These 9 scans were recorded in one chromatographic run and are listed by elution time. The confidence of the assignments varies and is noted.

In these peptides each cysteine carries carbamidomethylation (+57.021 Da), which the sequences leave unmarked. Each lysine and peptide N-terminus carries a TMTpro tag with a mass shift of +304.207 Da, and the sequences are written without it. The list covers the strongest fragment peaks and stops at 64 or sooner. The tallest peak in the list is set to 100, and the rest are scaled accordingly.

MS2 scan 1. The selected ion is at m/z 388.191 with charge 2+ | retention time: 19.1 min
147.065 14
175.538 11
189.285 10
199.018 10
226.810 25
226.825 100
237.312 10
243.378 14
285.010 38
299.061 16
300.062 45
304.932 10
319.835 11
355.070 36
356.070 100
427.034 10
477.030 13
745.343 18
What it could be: no reliable match

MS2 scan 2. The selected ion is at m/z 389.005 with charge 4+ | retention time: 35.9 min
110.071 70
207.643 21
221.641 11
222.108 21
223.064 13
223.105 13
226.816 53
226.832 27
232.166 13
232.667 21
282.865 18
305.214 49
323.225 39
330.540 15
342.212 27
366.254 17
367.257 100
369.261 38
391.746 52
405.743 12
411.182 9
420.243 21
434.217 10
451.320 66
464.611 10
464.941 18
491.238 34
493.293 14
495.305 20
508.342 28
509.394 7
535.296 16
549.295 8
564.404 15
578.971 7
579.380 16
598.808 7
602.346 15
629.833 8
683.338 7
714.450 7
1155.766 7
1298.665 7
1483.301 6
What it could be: unidentified

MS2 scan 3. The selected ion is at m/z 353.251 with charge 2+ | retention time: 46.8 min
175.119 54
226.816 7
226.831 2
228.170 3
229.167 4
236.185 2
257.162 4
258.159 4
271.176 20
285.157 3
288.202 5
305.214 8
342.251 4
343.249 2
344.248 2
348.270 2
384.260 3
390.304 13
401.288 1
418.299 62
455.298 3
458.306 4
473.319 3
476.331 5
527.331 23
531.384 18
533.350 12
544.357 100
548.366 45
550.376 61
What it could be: unassigned

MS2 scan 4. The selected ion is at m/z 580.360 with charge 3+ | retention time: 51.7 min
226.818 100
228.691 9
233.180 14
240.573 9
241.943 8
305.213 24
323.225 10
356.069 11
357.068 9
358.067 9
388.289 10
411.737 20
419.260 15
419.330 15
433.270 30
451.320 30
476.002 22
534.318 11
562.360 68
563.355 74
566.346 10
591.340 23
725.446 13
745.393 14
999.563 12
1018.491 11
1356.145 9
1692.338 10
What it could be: not identified

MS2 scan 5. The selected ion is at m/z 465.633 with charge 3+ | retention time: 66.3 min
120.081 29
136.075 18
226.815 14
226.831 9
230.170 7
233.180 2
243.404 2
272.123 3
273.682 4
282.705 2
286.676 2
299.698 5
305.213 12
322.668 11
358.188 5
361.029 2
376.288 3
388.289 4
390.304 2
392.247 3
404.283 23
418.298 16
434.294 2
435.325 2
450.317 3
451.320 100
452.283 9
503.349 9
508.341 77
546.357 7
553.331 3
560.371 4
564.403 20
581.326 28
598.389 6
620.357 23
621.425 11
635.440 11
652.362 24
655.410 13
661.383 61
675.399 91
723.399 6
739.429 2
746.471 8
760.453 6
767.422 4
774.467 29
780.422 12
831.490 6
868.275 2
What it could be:
1) LQDVALK 90%
Peak identities:
* 282.705 = y2++
* 305.213 = whole tag
* 390.304 = a1
* 418.298 = b1
* 434.294 = y1-NH3
* 451.320 = y1
* 546.357 = b2
* 564.403 = y2
* 635.440 = y3
* 661.383 = b3
* 760.453 = b4
* 831.490 = b5

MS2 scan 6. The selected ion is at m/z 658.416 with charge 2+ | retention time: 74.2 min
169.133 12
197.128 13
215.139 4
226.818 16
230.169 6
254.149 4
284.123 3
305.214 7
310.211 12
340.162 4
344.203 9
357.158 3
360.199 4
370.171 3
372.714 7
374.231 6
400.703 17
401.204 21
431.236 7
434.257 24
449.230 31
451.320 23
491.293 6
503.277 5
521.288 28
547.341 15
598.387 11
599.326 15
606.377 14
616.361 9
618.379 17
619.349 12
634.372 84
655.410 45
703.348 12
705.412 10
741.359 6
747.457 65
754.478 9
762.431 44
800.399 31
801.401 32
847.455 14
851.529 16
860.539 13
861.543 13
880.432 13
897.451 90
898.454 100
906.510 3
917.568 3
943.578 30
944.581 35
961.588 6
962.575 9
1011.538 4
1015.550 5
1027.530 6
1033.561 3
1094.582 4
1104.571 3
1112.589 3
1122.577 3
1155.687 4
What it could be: unknown
Several fragments fit a peptide of similar m/z: ESILLTIPPGSQAGQR [z=3] - y3 360.199, y4 431.236, b2 521.288, b3 634.372, y7 703.348, b4 747.457, y8 800.399, b5 860.539, y9 897.451, b6 961.588

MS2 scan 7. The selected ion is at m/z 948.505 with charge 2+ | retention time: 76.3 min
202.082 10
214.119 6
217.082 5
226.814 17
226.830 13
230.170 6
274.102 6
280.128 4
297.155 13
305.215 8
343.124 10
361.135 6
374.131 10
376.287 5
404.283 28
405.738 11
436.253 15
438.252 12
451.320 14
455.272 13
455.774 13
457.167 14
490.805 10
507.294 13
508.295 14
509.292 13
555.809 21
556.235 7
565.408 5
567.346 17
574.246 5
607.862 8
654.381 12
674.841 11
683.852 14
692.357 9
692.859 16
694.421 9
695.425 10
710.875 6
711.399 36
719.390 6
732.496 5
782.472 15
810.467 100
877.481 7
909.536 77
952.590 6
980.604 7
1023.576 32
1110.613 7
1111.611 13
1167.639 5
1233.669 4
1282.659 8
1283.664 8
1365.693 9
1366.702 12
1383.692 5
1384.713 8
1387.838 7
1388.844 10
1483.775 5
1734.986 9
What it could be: no peptide assigned

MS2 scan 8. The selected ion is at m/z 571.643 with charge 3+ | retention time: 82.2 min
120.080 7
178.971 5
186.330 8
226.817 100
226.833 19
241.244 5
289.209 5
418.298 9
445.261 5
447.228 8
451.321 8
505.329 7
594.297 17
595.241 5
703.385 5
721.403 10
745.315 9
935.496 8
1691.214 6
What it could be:
1) LSESVDALFGNTR 99%
Peak identities:
* 120.080 = immonium F
* 418.298 = b1
* 447.228 = y4
* 505.329 = b2
* 594.297 = y5
* 721.403 = b4
* 935.496 = b6

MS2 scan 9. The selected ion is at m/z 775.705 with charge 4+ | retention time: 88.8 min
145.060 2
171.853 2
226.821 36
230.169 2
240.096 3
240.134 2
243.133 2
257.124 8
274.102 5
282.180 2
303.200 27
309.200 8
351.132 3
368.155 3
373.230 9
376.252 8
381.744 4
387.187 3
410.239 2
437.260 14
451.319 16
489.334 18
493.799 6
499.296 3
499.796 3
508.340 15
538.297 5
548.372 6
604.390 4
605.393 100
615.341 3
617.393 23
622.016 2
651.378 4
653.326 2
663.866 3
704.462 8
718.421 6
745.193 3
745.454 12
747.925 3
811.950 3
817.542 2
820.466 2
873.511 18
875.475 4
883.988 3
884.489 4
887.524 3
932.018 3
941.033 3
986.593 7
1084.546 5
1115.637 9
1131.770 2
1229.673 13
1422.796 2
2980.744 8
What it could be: not identified

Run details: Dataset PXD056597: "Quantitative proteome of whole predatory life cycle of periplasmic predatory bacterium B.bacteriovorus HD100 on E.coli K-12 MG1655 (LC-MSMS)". Sampled organism(s): Bdellovibrio bacteriovorus HD100. Conditions of this sample: strain: HD100 and K-12 MG1655; material: cell pellet; genotype: wild type; medium: Ca/HEPES buffer. The proteins had been digested by trypsin. Mass spectrometer: Orbitrap Fusion Lumos.